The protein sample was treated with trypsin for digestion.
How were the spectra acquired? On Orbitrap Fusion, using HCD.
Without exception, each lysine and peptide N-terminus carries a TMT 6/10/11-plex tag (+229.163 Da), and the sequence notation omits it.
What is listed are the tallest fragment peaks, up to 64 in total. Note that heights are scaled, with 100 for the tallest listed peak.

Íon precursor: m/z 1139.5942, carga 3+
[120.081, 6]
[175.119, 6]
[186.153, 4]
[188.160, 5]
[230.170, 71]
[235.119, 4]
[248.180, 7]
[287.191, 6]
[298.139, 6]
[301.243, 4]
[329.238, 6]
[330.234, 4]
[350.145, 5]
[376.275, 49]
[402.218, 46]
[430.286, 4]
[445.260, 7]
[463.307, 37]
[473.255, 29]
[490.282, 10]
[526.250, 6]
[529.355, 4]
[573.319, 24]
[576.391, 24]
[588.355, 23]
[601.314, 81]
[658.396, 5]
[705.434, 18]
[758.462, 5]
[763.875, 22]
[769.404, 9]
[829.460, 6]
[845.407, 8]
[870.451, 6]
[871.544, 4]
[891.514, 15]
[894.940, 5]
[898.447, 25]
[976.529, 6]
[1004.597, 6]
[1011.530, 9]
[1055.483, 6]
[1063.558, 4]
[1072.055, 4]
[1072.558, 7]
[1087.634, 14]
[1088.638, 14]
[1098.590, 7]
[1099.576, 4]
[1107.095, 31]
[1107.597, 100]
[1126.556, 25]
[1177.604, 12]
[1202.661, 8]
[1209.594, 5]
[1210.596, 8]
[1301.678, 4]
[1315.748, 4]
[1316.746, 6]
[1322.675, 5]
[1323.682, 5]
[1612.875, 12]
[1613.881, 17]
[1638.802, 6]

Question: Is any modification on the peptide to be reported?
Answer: No, there is none to report.

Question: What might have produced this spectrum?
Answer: VTVENGFSNPHDYVITLDEGELGLPDK
Estimated probability: 99%
Other possibilities: n/a

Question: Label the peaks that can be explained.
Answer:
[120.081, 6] immonium F
[175.119, 6] unassigned
[186.153, 4] unassigned
[188.160, 5] unassigned
[230.170, 71] whole tag
[235.119, 4] unassigned
[248.180, 7] unassigned
[287.191, 6] unassigned
[298.139, 6] unassigned
[301.243, 4] a1
[329.238, 6] b1
[330.234, 4] unassigned
[350.145, 5] unassigned
[376.275, 49] y1
[402.218, 46] unassigned
[430.286, 4] b2
[445.260, 7] unassigned
[463.307, 37] unassigned
[473.255, 29] unassigned
[490.282, 10] unassigned
[526.250, 6] unassigned
[529.355, 4] b3
[573.319, 24] unassigned
[576.391, 24] unassigned
[588.355, 23] y3
[601.314, 81] unassigned
[658.396, 5] b4
[705.434, 18] unassigned
[758.462, 5] y5
[763.875, 22] b12++
[769.404, 9] unassigned
[829.460, 6] b6
[845.407, 8] b13++
[870.451, 6] unassigned
[871.544, 4] y6
[891.514, 15] unassigned
[894.940, 5] b14++
[898.447, 25] unassigned
[976.529, 6] b7
[1004.597, 6] unassigned
[1011.530, 9] unassigned
[1055.483, 6] unassigned
[1063.558, 4] b8
[1072.055, 4] y17++
[1072.558, 7] y17++ M+1
[1087.634, 14] unassigned
[1088.638, 14] unassigned
[1098.590, 7] unassigned
[1099.576, 4] unassigned
[1107.095, 31] unassigned
[1107.597, 100] unassigned
[1126.556, 25] unassigned
[1177.604, 12] b9
[1202.661, 8] unassigned
[1209.594, 5] unassigned
[1210.596, 8] unassigned
[1301.678, 4] y10
[1315.748, 4] unassigned
[1316.746, 6] unassigned
[1322.675, 5] unassigned
[1323.682, 5] unassigned
[1612.875, 12] unassigned
[1613.881, 17] unassigned
[1638.802, 6] unassigned
Probable co-eluting peptide: GDAQPAEIDM(ox)LWEISK [z=2] - b2 402.218, y2 463.307, b3 473.255, y3 576.391, b4 601.314, y4 705.434, b6 769.404, y5 891.514, b7 898.447, y6 1004.597, b8 1011.530, b9 1126.556